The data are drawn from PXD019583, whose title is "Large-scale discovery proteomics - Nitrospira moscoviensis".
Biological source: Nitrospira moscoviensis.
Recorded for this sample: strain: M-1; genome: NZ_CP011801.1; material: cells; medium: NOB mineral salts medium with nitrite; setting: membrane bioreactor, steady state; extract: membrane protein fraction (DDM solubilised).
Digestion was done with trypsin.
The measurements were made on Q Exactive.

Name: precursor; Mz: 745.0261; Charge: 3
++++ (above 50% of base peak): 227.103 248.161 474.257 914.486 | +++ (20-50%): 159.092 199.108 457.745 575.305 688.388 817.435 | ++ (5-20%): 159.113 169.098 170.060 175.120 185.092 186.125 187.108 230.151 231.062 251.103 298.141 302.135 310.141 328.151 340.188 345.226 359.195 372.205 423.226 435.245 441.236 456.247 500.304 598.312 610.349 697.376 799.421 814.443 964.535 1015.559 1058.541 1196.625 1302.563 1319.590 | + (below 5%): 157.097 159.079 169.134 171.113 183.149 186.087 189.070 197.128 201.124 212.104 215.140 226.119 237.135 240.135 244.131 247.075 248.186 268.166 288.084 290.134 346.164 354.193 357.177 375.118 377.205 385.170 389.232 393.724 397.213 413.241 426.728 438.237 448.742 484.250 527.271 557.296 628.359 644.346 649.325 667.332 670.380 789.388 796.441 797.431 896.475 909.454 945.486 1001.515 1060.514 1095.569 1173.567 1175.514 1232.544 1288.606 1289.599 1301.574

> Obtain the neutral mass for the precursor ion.
2232.056 Da, i.e. (m/z − 1.00728) × 3.

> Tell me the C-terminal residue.
Lysine (K).

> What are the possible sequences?
KGWKQWMDDGSPELTPETK
Posterior probability: 99%

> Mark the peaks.
SP-CO internal 157.097
imm(W) 159.092
b2-NH3 169.098
TP-CO internal 171.113
SP internal 185.092
b2 186.125
LT-H2O internal 197.128
TP internal 199.108
LT internal 215.140
PE internal 227.103
y2-H2O 230.151
DD internal 231.062
MD internal 247.075
y2 248.161
DDG internal 288.084
TPE-H2O internal 310.141
TPE internal 328.151
PEL internal 340.188
b3-H2O 354.193
y3-H2O 359.195
b3 372.205
DDGS internal 375.118
y3 377.205
PELT internal 441.236
y8-H2O++ 448.742
y4-H2O 456.247
y8++ 457.745
y4 474.257
b4 500.304
y5-H2O 557.296
y5 575.305
b5-H2O 610.349
b5 628.359
PELTPE internal 667.332
y6-H2O 670.380
y6 688.388
y7-H2O 799.421
b6 814.443
y7 817.435
y8-H2O 896.475
y8 914.486
b7 945.486
y9 1001.515
y10 1058.541
b8 1060.514
y11 1173.567
b10 1232.544
y12 1288.606
y12 iso1 1289.599
b11-H2O 1301.574
b11-NH3 1302.563
b11 1319.590